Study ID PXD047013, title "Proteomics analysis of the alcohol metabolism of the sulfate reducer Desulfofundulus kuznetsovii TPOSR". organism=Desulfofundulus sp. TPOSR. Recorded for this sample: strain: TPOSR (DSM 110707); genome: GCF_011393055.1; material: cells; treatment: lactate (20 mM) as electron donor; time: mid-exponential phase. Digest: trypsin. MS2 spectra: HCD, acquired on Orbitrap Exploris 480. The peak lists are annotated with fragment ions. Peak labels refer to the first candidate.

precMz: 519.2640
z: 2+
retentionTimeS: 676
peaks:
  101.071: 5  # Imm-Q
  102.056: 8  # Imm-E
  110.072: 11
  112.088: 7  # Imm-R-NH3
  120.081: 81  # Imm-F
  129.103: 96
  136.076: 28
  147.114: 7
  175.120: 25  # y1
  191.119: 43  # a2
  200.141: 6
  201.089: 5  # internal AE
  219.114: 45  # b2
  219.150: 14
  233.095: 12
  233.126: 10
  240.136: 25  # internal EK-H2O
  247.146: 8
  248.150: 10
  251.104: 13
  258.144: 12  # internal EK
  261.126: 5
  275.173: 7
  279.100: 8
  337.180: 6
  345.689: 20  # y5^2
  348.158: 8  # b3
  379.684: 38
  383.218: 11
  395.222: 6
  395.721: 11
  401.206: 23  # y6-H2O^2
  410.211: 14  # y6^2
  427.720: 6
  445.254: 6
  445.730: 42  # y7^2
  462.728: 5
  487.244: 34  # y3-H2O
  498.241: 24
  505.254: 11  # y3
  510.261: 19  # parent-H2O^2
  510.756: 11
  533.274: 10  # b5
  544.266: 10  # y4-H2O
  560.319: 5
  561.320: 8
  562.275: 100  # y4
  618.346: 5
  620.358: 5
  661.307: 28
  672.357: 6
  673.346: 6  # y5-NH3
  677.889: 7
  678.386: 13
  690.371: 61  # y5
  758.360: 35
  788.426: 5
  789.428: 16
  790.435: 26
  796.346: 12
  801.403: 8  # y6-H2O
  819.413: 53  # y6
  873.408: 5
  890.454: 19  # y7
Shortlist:
* FAEKGW(+15.99)QR (confidence 70%)
Observed mass: 1036.513 Da